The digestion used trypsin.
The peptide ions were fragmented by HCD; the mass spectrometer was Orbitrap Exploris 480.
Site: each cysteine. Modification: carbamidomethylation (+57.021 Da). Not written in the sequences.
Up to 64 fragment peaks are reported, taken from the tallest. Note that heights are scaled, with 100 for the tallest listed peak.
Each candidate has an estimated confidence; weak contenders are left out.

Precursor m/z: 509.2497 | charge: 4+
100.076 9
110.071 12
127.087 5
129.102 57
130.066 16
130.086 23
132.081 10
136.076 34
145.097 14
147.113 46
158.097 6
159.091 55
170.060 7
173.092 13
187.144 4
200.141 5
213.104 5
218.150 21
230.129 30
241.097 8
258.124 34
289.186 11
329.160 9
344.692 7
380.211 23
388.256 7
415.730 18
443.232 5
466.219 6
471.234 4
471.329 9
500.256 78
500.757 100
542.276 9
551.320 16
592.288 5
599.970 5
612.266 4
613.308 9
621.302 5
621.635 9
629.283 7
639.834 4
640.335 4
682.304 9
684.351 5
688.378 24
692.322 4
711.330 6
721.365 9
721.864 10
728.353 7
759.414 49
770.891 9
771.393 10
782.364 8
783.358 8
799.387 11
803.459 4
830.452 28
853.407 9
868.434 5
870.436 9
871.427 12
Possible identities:
1) ATSSM(+15.99)VYSHHAQVSNSIAK (90%)
Modifications: oxidation on M5
Monoisotopic mass: 2032.9636 Da
Intensity explained: 29%
Bond coverage: 7 of 18
Precursor neutral mass: 2032.970 Da
Residues the ladder does not order: A1-T2, S4-M5, S8-I17
Fragment ions: 147.11 = y1 +K, 218.15 = y2 +A, 639.83 = y12++, 721.37 = y13++ +Y, 770.89 = y14++ +V, 592.29 = y16+++ +SM(+15.99), 621.30 = y17+++ +S, 173.09 = b2 +AT, 129.10 = y1-H2O, 130.09 = y1-NH3, 200.14 = y2-H2O, 692.32 = b7-CH4SO, 145.10 = a2, 110.07 = immonium H, 136.08 = immonium Y, 621.64 = y17+++ M+1, 640.34 = y12++ M+1, 721.86 = y13++ M+1, 771.39 = y14++ M+1
Another precursor seems to contribute: WAAHYVAAK (2+), giving 258.12 = b2, 289.19 = y3, 329.16 = b3, 388.26 = y4, 466.22 = b4, 551.32 = y5, 629.28 = b5, 688.38 = y6, 728.35 = b6, 759.41 = y7, 799.39 = b7, 830.45 = y8